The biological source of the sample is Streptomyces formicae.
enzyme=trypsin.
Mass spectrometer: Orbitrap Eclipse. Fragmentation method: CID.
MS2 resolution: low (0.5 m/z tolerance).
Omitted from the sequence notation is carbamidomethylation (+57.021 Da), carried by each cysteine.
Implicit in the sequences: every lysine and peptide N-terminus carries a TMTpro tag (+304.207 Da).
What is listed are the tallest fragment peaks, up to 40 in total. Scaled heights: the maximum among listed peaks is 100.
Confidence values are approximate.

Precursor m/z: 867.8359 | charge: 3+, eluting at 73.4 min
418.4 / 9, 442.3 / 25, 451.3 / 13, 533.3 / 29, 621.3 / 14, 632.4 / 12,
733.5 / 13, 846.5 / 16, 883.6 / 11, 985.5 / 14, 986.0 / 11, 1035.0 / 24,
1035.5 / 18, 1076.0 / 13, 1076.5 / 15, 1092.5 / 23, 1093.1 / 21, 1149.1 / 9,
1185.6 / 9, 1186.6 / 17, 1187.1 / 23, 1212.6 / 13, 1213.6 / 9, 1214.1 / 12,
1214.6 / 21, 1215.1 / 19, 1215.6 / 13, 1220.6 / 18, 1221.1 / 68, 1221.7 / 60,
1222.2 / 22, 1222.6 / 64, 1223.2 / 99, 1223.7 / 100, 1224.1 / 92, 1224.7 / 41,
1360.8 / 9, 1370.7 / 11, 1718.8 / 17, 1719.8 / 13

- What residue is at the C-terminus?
  It is lysine (K).

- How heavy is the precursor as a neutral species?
  In daltons, 2600.486, from (m/z − 1.00728) × 3.

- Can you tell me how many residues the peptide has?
  The peptide has 15 residues.

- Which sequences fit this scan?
  IDVTISANLEENDKK (secure, 99%)

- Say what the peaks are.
  451.3 (y(1)); 883.6 (y(2)); 442.3 (y(2)++); 621.3 (y(5)++); 1370.7 (y(6)); 985.5 (y(12)++); 1035.0 (y(13)++); 1092.5 (y(14)++); 418.4 (b(1)); 533.3 (b(2)); 632.4 (b(3)); 733.5 (b(4)); 846.5 (b(5)); 1360.8 (b(10)); 1718.8 (b(13)); 1076.5 (b(14)++); 1223.7 (y(5)-H2O); 1719.8 (b(13) iso1)